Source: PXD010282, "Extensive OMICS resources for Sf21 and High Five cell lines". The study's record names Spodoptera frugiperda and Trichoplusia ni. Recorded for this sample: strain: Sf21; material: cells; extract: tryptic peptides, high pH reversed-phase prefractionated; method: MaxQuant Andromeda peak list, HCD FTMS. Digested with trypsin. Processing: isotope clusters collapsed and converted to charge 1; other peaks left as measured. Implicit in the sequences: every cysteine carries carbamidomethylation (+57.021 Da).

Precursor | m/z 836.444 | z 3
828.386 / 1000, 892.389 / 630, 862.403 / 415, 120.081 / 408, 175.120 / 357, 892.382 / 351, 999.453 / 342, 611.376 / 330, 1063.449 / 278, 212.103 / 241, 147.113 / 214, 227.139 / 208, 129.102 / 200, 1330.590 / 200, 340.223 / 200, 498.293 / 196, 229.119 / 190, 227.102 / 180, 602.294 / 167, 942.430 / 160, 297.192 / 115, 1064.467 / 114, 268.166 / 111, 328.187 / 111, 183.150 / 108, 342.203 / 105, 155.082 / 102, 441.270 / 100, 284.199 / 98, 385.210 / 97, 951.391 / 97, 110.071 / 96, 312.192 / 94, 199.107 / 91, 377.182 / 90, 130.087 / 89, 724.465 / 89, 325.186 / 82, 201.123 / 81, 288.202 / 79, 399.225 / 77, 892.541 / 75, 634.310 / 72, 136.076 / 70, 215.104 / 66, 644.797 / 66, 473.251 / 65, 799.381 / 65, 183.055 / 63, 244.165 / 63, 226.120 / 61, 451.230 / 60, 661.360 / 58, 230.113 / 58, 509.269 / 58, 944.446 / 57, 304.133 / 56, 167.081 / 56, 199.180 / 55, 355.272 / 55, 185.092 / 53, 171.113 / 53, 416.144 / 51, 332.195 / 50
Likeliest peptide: LGIVDLLVSPLGPGLGNPEENTM(+15.99)R
P(correct): 90%
Formula: C109H183N29O36S; Calculated mass: 2506.3101 Da; Bonds covered: 11 of 23; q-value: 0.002; Observed mass: 2506.310 Da
Annotation:
m/z 828.386: y7-CH4SO
m/z 175.120: y1
m/z 892.382: y7
m/z 999.453: y9-CH4SO
m/z 611.376: b6
m/z 1063.449: y9
m/z 212.103: y3^2+
m/z 1330.590: y12
m/z 498.293: b5
m/z 942.430: y8-CH4SO
m/z 268.166: int. PLG
m/z 328.187: int. IVD
m/z 342.203: int. DLL
m/z 441.270: int. IVDL
m/z 284.199: b3
m/z 385.210: int. GIVD
m/z 724.465: b7
m/z 325.186: int. LGPG
m/z 892.541: b9-H2O
m/z 799.381: y15^2+
m/z 171.113: b2